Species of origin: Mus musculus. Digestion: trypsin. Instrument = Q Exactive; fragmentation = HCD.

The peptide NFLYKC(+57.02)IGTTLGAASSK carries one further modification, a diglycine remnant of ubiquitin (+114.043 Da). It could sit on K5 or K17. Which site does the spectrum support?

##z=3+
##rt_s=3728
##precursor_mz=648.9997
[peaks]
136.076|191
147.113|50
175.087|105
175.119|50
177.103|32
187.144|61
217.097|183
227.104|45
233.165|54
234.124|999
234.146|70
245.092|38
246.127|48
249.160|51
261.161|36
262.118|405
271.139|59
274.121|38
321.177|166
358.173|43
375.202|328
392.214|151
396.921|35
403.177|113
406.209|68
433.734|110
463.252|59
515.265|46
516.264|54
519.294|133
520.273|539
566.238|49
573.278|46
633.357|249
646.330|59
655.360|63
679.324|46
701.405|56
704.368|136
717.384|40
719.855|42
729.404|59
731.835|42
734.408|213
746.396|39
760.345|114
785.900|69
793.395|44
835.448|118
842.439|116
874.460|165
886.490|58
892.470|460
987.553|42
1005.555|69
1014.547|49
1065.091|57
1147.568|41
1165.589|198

K5, not K17, is consistent with y6 at 520.273, y7 at 633.357 and y10 at 892.470. K5 is the modified position, so the peptide reads NFLYK(+114.04)C(+57.02)IGTTLGAASSK.

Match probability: 99%
Explained peaks: 147.113 = y1, 234.146 = y2, 321.177 = y3, 392.214 = y4, 463.252 = y5, 520.273 = y6, 633.357 = y7, 734.408 = y8, 835.448 = y9, 892.470 = y10, 1005.555 = y11, 1165.589 = y12, 704.368 = y13 2+, 785.900 = y14 2+, 842.439 = y15 2+, 262.118 = b2, 375.202 = b3, 717.384 = y8-NH3, 874.460 = y10-H2O, 987.553 = y11-H2O, 1147.568 = y12-H2O, 245.092 = b2-NH3, 358.173 = b3-NH3, 234.124 = a2, 233.165 = int. FL-CO, 246.127 = int. C(+57.02)I-CO, 261.161 = int. FL, 274.121 = int. C(+57.02)I, 403.177 = int. K(+114.04)C(+57.02), 406.209 = int. YK(+114.04), 519.294 = int. LYK(+114.04), 566.238 = int. YK(+114.04)C(+57.02), 573.278 = int. K(+114.04)C(+57.02)IG, 679.324 = int. LYK(+114.04)C(+57.02), 136.076 = imm Y